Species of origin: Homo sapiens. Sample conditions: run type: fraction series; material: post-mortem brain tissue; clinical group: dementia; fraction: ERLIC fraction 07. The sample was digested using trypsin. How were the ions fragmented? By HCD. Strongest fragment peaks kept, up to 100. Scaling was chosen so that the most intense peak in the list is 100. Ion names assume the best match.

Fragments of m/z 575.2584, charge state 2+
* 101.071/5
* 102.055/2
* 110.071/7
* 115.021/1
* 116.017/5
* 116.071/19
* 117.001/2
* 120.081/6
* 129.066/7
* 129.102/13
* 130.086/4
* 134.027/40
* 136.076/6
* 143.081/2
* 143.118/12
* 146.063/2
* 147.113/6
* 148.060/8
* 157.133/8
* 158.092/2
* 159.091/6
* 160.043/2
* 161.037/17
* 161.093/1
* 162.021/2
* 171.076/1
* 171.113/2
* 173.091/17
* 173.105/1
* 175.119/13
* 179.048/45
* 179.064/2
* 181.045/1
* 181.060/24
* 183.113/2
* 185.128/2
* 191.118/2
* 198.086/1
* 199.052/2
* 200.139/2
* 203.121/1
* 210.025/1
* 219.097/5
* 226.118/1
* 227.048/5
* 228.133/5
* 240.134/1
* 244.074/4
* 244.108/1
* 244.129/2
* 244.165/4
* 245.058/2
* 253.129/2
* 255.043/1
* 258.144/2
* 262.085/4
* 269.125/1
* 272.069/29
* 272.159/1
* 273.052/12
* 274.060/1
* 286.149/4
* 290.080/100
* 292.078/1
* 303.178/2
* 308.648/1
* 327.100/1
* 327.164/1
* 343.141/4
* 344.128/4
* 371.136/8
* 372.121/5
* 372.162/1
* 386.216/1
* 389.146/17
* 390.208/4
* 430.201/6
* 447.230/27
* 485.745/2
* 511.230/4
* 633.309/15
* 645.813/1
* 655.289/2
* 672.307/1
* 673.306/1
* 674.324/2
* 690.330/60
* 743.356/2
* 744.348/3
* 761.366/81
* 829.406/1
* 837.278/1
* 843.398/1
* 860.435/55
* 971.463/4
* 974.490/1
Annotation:
- y1, 175.119
- y2, 303.178
- y3, 390.208
- y4, 447.230
- y5, 633.309
- y6, 690.330
- y7, 761.366
- y8, 860.435
- b2, 290.080
- b3, 389.146
- y1-NH3, 158.092
- y2-NH3, 286.149
- y4-NH3, 430.201
- y5-NH3^2, 308.648
- y6-NH3, 673.306
- y7-H2O, 743.356
- y7-NH3, 744.348
- y9-H2O, 971.463
- b2-H2O, 272.069
- b2-NH3, 273.052
- b3-H2O, 371.136
- b3-NH3, 372.121
- a2, 262.085
- internal AG, 129.066
- internal VA-CO, 143.118
- internal VA, 171.113
- internal VAG, 228.133
- internal GW, 244.108
- imm Q, 101.071
- imm W, 159.091
What it could be:
1) C[+57.0215]Q[+0.9840]VAGWGSQR | firm
Modifications: carbamidomethylation on C1 and deamidation on Q2
Calculated monoisotopic mass: 1148.5033 Da
Mass error: -0.9 ppm
Bond coverage: 8 of 9
Source protein: Azurocidin (AZU1, P20160)
Position in protein: 149-158
Species: Homo sapiens
Residues the ladder does not order: C1-Q2